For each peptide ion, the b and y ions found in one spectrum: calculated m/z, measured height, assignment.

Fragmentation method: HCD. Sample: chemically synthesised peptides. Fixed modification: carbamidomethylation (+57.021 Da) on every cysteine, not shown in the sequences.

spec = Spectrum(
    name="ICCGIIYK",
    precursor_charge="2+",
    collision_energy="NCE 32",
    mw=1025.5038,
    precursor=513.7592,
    masses=np.array([147.113,274.122,310.176,377.202,423.260,434.153,457.217,491.174,536.344,593.366,604.258,717.342,753.396,913.427]),
    heights=np.array([28,34,60,2,39,3,46,50,6,35,25,2,98,100]),
    ion=["y1","b2","y2","y6(2+)","y3","b3","y7(2+)","b4","y4","y5","b5","b6","y6","y7"]
)

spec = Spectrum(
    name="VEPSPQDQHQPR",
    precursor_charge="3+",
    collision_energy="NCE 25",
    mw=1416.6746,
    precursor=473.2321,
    masses=np.array([229.118,272.172,333.178,400.230,503.247,537.289,546.763,595.289,659.810,665.348,780.375,1005.486]),
    heights=np.array([23,3,1,2,48,1,12,100,1,3,1,2]),
    ion=["b2","y2","y5(2+)","y3","y8(2+)","y4","y9(2+)","y10(2+)","y11(2+)","y5","y6","y8"]
)

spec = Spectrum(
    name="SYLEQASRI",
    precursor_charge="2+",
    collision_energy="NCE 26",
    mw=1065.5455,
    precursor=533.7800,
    masses=np.array([132.102,251.103,287.669,288.203,352.190,364.187,375.235,408.732,446.272,468.233,490.264,493.229,574.331,621.288,692.325,703.373,816.457,935.458]),
    heights=np.array([2,92,4,6,2,32,22,32,38,10,7,13,71,4,4,100,94,3]),
    ion=["y1","b2","y5(2+)","y2","y6(2+)","b3","y3","y7(2+)","y4","b8(2+)","y8(2+)","b4","y5","b5","b6","y6","y7","b8"]
)

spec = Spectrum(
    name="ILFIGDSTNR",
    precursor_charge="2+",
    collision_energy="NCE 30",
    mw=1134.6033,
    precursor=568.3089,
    masses=np.array([175.119,227.175,374.244,381.691,390.210,455.225,477.242,592.269,649.290,762.374,909.442,1022.527]),
    heights=np.array([2,58,25,2,1,5,22,9,100,51,97,11]),
    ion=["y1","b2","b3","y7(2+)","y3","y8(2+)","y4","y5","y6","y7","y8","y9"]
)

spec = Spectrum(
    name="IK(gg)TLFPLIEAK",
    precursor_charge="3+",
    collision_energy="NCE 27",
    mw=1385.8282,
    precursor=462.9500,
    masses=np.array([147.113,218.150,230.642,335.710,347.193,356.229,359.218,407.745,409.245,457.277,460.277,570.361,573.361,670.413,717.429,817.482,927.566]),
    heights=np.array([3,15,1,84,9,4,2,3,3,9,36,48,30,100,45,4,2]),
    ion=["y1","y2","y4(2+)","y6(2+)","y3","b2","b5(2+)","b6(2+)","y7(2+)","b3","y4","b4","y5","y6","b5","y7","b7"]
)

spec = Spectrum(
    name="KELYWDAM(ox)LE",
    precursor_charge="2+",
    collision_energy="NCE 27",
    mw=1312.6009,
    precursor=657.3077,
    masses=np.array([148.060,258.145,261.145,371.229,408.180,418.203,453.721,479.217,527.239,534.292,583.781,594.244,720.372,780.323,835.398,906.436,943.387,1053.471,1166.555]),
    heights=np.array([59,9,100,25,24,5,23,9,42,35,5,8,30,13,20,42,5,76,16]),
    ion=["y1","b2","y2","b3","y3","b6(2+)","b7(2+)","y4","b8(2+)","b4","b9(2+)","y5","b5","y6","b6","b7","y7","b8","b9"]
)

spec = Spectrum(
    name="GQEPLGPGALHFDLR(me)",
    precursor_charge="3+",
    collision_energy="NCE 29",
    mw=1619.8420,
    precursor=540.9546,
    masses=np.array([186.087,189.135,302.219,315.130,351.190,407.732,417.246,443.251,471.761,520.288,529.275,548.799,564.314,605.341,653.867,701.373,718.388,814.457,885.494,942.516,1039.568,1096.590,1209.674]),
    heights=np.array([56,3,51,16,4,2,2,1,3,36,2,78,8,23,100,16,11,10,3,4,9,12,2]),
    ion=["b2","y1","y2","b3","y5(2+)","y6(2+)","y3","y7(2+)","y8(2+)","y9(2+)","b11(2+)","y10(2+)","y4","y11(2+)","y12(2+)","y5","y13(2+)","y6","y7","y8","y9","y10","y11"]
)

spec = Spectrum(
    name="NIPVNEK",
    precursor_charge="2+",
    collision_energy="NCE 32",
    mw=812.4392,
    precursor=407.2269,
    masses=np.array([147.113,228.134,276.155,293.663,390.198,489.267,586.320]),
    heights=np.array([8,9,7,23,46,20,100]),
    ion=["y1","b2","y2","y5(2+)","y3","y4","y5"]
)

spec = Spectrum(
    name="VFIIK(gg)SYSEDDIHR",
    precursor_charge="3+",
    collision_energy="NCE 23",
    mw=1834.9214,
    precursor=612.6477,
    masses=np.array([175.119,213.135,247.144,312.178,360.228,425.262,436.199,473.312,517.731,540.289,561.247,655.316,682.315,715.450,738.857,784.358,795.400,868.934,871.390,1034.454,1121.486,1363.624]),
    heights=np.array([2,1,33,2,10,1,4,2,2,2,7,4,30,2,48,3,100,23,8,2,7,1]),
    ion=["y1","y3(2+)","b2","y2","b3","y3","y7(2+)","b4","y8(2+)","y4","y9(2+)","y5","y10(2+)","b5","y11(2+)","y6","y12(2+)","y13(2+)","y7","y8","y9","y10"]
)

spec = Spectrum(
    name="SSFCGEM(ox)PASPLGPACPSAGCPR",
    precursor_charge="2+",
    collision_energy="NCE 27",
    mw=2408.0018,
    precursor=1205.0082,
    masses=np.array([175.119,272.172,432.202,489.224,560.261,668.234,744.346,797.877,815.270,871.395,904.376,964.427,983.360,1044.442,1070.392,1072.466,1129.488,1242.572,1280.529,1337.550,1339.625,1426.657,1497.694,1594.746,1665.671,1741.782]),
    heights=np.array([3,13,4,12,7,7,51,8,23,8,15,4,13,5,23,32,50,3,13,4,100,24,5,47,7,4]),
    ion=["y1","y2","y3","y4","y5","b6","y7","y16(2+)","b7","y17(2+)","y8","y19(2+)","b9","y20(2+)","b10","y10","y11","y12","b12","b13","y13","y14","y15","y16","b16","y17"]
)

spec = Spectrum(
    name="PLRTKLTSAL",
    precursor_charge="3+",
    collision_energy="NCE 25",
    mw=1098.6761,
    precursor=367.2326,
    masses=np.array([132.102,203.139,211.144,298.698,355.240,367.245,405.763,445.277,449.279,468.293,484.798,501.819,596.388,709.472,810.520]),
    heights=np.array([97,12,3,2,6,41,12,3,25,3,100,9,6,7,4]),
    ion=["y1","y2","b2","b5(2+)","b6(2+)","b3","b7(2+)","y8(2+)","b8(2+)","b4","b9(2+)","y9(2+)","b5","b6","b7"]
)

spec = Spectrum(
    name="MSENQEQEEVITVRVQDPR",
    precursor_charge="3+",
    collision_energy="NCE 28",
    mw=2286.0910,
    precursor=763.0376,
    masses=np.array([175.119,219.080,272.172,462.165,542.317,590.224,656.373,719.266,720.894,784.923,849.444,913.474,970.495,1008.471,1035.016,1078.533]),
    heights=np.array([3,3,100,2,3,3,3,1,5,9,13,6,8,6,4,6]),
    ion=["y1","b2","y2","b4","y9(2+)","b5","y11(2+)","b6","y12(2+)","y13(2+)","y14(2+)","y15(2+)","y16(2+)","b17(2+)","y17(2+)","y18(2+)"]
)